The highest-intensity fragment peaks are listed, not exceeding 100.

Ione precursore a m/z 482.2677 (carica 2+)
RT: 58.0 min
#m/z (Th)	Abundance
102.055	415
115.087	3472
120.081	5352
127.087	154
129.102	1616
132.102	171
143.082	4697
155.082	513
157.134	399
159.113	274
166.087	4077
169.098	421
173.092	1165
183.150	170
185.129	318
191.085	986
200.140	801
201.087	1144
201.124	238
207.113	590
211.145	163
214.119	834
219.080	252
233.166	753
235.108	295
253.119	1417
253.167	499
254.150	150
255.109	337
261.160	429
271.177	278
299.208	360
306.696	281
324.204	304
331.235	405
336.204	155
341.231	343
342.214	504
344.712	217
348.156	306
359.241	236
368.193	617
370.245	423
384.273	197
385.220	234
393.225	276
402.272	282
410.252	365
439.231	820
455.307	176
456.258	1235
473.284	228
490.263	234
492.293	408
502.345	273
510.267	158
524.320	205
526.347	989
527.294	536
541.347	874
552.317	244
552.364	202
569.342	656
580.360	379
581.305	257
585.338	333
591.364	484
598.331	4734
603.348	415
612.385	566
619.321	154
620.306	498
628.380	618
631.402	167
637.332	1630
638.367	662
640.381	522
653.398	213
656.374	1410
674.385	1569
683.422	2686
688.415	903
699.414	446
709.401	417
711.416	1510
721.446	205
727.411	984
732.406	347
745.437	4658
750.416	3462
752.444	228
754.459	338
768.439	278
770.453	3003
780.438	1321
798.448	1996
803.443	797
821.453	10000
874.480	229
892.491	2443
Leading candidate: AAALRDLSF
Est. probability: 0.99
Calculated monoisotopic mass: 962.5185 Da; Precursor mass error: +2.4 ppm; Backbone bonds with an ion: 7 of 8; Source protein: Prolyl 3-hydroxylase 1 (P3H1, Q32P28); Location: 101-109; Organism: Homo sapiens
Fragment ions: y7 (821.45); F immonium (120.08); b6 (598.33); b2 (143.08); y1 (166.09); a2 (115.09); y6 (750.42); a8 (770.45); a7 (683.42); y8 (892.49); b8 (798.45); y5 (637.33); b7 (711.42); y2 (253.12); b8-H2O (780.44); internal ALRD (456.26); b3 (214.12); y7-H2O (803.44); y5-NH3 (620.31); internal AL-CO (157.13); y6-H2O (732.41); internal ALR (341.23); internal AL (185.13); y2-H2O (235.11); b6-NH3 (581.31); internal LS (201.12); internal LRD (385.22); y8-H2O (874.48); y5-H2O (619.32)

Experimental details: Origin (species): Homo sapiens. Digestion protocol: none (no protease). The spectra were recorded on Orbitrap Fusion.